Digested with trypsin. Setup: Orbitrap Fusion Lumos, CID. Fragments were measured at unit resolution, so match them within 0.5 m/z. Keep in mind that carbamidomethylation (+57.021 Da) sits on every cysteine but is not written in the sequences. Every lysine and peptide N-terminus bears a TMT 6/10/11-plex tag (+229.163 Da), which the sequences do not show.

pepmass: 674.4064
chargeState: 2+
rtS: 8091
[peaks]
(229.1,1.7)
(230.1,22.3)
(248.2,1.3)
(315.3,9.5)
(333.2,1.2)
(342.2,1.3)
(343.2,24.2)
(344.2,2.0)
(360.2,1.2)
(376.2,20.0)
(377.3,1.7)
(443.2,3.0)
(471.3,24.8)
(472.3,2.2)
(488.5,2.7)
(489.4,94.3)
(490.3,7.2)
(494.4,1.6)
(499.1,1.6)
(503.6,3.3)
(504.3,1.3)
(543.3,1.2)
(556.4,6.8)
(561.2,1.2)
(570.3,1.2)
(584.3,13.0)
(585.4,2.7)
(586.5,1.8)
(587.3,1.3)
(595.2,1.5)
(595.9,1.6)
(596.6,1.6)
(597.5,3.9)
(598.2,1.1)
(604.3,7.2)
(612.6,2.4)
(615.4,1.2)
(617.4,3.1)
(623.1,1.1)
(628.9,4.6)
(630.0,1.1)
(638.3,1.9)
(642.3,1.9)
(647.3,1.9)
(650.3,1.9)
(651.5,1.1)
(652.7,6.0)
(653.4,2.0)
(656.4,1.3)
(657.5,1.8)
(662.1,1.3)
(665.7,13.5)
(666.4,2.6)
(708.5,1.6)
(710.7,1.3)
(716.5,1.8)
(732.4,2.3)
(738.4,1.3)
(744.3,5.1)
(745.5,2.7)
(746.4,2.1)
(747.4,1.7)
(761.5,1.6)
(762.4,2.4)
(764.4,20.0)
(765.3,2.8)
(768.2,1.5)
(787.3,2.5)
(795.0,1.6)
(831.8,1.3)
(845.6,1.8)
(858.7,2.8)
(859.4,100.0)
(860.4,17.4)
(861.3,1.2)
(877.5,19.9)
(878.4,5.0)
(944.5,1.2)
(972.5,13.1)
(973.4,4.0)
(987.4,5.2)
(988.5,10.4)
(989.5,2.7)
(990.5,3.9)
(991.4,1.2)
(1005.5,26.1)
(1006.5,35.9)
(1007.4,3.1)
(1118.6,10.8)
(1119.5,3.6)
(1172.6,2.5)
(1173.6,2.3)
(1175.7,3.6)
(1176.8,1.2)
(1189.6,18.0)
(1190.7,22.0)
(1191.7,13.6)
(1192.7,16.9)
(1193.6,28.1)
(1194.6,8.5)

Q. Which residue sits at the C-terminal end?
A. It is lysine (K).

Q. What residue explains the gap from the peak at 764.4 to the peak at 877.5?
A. Gap 113.1: leucine or isoleucine (L/I), residue mass 113.1.

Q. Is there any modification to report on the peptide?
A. Nope.

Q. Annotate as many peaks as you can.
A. a1 (315.3), b1 (343.2), y1 (376.2), y1 isotope (377.3), a2 (443.2), b2 (471.3), y2 (489.4), y2 isotope (490.3), a3 (556.4), b3 (584.3), b3 isotope (585.4), y3 (604.3), prec-H2O^2+ (665.7), b4 (744.3), b4 isotope (745.5), y4 (764.4), y4 isotope (765.3), b5 (859.4), y5 (877.5), y5 isotope (878.4), b6 (972.5), b6 isotope (973.4), y6-H2O (987.4), y6-NH3 (988.5), y6-NH3 isotope (989.5), y6 (1005.5)

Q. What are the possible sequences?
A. LQICDIK (probable, 90%)

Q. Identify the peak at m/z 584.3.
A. Peak at m/z 584.3, assigned b3: the first 3 residues (LQI), charge 1+.